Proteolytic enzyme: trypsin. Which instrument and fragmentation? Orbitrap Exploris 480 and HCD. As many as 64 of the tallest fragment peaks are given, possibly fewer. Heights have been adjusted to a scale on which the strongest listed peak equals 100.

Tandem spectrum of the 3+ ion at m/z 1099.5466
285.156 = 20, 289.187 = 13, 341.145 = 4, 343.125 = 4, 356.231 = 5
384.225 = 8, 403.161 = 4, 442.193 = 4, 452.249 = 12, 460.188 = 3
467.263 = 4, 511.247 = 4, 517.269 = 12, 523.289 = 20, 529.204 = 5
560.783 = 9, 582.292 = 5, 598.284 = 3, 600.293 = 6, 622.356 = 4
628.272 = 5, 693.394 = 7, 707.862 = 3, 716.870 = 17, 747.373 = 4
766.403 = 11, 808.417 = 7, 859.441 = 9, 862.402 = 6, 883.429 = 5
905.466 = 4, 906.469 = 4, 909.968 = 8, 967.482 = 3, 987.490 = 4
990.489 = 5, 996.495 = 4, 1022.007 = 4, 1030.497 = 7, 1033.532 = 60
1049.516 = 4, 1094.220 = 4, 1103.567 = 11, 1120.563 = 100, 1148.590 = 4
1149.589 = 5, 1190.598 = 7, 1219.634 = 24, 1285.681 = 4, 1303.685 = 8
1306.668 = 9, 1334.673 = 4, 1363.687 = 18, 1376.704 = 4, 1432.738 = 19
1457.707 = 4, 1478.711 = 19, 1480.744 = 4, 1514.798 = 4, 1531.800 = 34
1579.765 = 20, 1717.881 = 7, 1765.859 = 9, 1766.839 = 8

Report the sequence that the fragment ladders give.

The precursor at m/z 1099.5466, charge 3+, has a neutral mass of 3295.618 Da.

y ladder as read from the C-terminus, with water plus a proton (19.018) as the base:
y 289.187: +270.169 = a stretch of undetermined residues
y 452.249: +163.062 = Y
y 523.289: +71.040 = A
y 622.356: +99.067 = V
y 693.394: +71.038 = A
y 808.417: +115.023 = D
y 1033.532: +225.115 = possibly P + Q
y 1120.563: +87.031 = S
y 1219.634: +99.071 = V
y 1306.668: +87.034 = S
y 1363.687: +57.019 = G
y 1478.711: +115.024 = D
y 1579.765: +101.054 = T
y 1765.859: +186.094 = W
Between the last y ion and the whole peptide (MH+): 1530.77 = a stretch of undetermined residues

Reading the b ions from the N-terminus, with a proton (1.007) as the start:
b 285.156: +284.149 = possibly Q + R
b 384.225: +99.069 = V
b 600.293: +216.068 = possibly D + T, or E + S
b 747.373: +147.080 = F
b 862.402: +115.029 = D
b 990.489: +128.087 = K
b 1103.567: +113.078 = L/I
b 1190.598: +87.031 = S
b 1303.685: +113.087 = L/I
b 1432.738: +129.053 = E
b 1531.800: +99.062 = V
b 1717.881: +186.081 = W

What the steps support is [284.149]V[216.068]FDKLSLEVWTDGSVS[225.115]DAVAY[270.169]; they leave the rest open. Leu and Ile weigh the same, so both are written L.

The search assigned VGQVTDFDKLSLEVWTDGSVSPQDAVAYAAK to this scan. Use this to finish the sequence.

- VGQ: calculated 284.148, observed 284.149
- TD: calculated 216.075, observed 216.068
- PQ: calculated 225.111, observed 225.115
- AAK: calculated 270.169, observed 270.169
Calculated mass 3295.625 Da; observed 3295.618 Da.

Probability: 99%
Labelled peaks: 289.19 = y3 | 452.25 = y4 | 523.29 = y5 | 622.36 = y6 | 693.39 = y7 | 808.42 = y8 | 1033.53 = y10 | 517.27 = y10^2 | 1120.56 = y11 | 560.78 = y11^2 | 1219.63 = y12 | 1306.67 = y13 | 1363.69 = y14 | 1478.71 = y15 | 1579.77 = y16 | 1765.86 = y17 | 883.43 = y17^2 | 285.16 = b3 | 384.23 = b4 | 600.29 = b6 | 747.37 = b7 | 862.40 = b8 | 990.49 = b9 | 1103.57 = b10 | 1190.60 = b11 | 1303.69 = b12 | 1432.74 = b13 | 716.87 = b13^2 | 1531.80 = b14 | 766.40 = b14^2 | 1717.88 = b15 | 859.44 = b15^2 | 909.97 = b16^2 | 967.48 = b17^2 | 467.26 = b5-H2O | 582.29 = b6-H2O | 1285.68 = b12-H2O | 707.86 = b13-H2O^2 | 987.49 = b18-NH3^2 | 1030.50 = b19-H2O^2 | 356.23 = a4 | 341.15 = internal-PQD | 403.16 = internal-WTD